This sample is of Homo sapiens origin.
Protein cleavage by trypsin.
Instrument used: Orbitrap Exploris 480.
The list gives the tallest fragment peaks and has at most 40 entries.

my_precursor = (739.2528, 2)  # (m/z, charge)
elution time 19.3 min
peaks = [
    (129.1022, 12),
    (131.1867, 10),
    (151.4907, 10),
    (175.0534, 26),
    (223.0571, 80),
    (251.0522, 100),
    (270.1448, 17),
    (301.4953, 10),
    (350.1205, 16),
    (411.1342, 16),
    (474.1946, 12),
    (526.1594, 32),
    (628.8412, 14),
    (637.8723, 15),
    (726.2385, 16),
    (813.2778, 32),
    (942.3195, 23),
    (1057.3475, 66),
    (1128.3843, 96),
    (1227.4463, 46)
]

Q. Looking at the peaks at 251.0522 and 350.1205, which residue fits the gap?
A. Peak-to-peak difference 99.0683; matches valine (V), residue mass 99.0684.

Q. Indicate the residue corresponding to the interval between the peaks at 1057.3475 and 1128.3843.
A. Difference 71.0368, in line with alanine (A) (residue mass 71.0371).

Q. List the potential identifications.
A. TC(mmts)VADESAEN(deam)C(mmts)DK
Probability correct: 99%

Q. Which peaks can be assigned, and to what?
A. y1-H2O = 129.1022, a2 = 223.0571, b2 = 251.0522, b3 = 350.1205, y3 = 411.1342, y4 = 526.1594, y6 = 726.2385, y7 = 813.2778, y8 = 942.3195, y9 = 1057.3475, y10 = 1128.3843, y11 = 1227.4463

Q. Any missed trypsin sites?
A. No.

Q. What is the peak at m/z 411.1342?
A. You are looking at y3 at m/z 411.1342, which corresponds to the last 3 residues (CDK), charge 1+.

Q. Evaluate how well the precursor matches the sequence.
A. The computed m/z is 739.2511; the error is therefore +2.3 ppm.

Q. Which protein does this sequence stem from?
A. Albumin (ALB, P02768), residues 76 to 88.